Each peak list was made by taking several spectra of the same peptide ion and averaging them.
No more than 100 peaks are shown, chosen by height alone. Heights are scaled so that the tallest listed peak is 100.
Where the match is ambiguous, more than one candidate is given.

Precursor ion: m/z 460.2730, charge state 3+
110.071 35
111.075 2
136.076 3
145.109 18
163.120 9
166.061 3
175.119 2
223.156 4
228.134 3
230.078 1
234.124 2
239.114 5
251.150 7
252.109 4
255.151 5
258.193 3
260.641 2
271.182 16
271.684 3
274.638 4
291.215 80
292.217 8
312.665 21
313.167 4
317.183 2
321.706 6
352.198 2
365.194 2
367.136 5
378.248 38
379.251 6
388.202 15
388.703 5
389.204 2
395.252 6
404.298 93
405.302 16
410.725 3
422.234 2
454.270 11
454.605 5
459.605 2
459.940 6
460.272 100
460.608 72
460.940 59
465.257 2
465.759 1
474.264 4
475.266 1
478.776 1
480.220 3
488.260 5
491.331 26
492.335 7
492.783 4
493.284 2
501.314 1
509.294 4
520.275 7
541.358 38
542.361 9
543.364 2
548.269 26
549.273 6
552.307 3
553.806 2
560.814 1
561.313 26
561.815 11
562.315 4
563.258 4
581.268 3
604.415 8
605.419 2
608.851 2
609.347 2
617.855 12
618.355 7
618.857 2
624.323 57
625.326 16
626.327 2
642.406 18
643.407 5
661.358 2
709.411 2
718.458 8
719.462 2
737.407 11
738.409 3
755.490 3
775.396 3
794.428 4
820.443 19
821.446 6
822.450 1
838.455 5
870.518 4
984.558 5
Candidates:
1) (+144.10)-IHNDLTHLK(+144.10), probability 99%
Formula: C56[13C]6H103N17[15N]2O16
Explained intensity: 81%
Protein's organism: Plasmodium falciparum
Peak labels: 110.071 is H immonium, 111.075 is H immonium iso1, 145.109 is tag ion, 223.156 is int. HL-CO, 230.078 is int. ND, 239.114 is int. TH, 251.150 is int. HL, 252.109 is int. HN, 255.151 is b3++, 258.193 is b1, 271.182 is y3++, 271.684 is y3++ iso1, 291.215 is y1, 292.217 is y1 iso1, 312.665 is b4++, 313.167 is b4++ iso1, 321.706 is y4++, 352.198 is int. LTH, 367.136 is int. HND, 378.248 is y5++, 395.252 is b2, 404.298 is y2, 405.302 is y2 iso1, 410.725 is b6-H2O++, 454.270 is prec-H2O+++, 454.605 is prec-H2O+++ iso1, 460.272 is prec+++, 460.608 is prec+++ iso1, 460.940 is prec+++ iso2, 480.220 is int. HNDL, 488.260 is b7++, 492.783 is y7++, 493.284 is y7++ iso1, 509.294 is b3, 541.358 is y3, 542.361 is y3 iso1, 543.364 is y3 iso2, 552.307 is y8-H2O++, 561.313 is y8++, 561.815 is y8++ iso1, 562.315 is y8++ iso2, 624.323 is b4, 625.326 is b4 iso1, 626.327 is b4 iso2, 642.406 is y4, 643.407 is y4 iso1, 709.411 is a5, 737.407 is b5, 738.409 is b5 iso1, 755.490 is y5, 820.443 is b6-H2O, 821.446 is b6-H2O iso1, 822.450 is b6-H2O iso2, 838.455 is b6, 870.518 is y6, 984.558 is y7

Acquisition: Sampled organism(s): Plasmodium falciparum. Spectra were acquired by HCD fragmentation.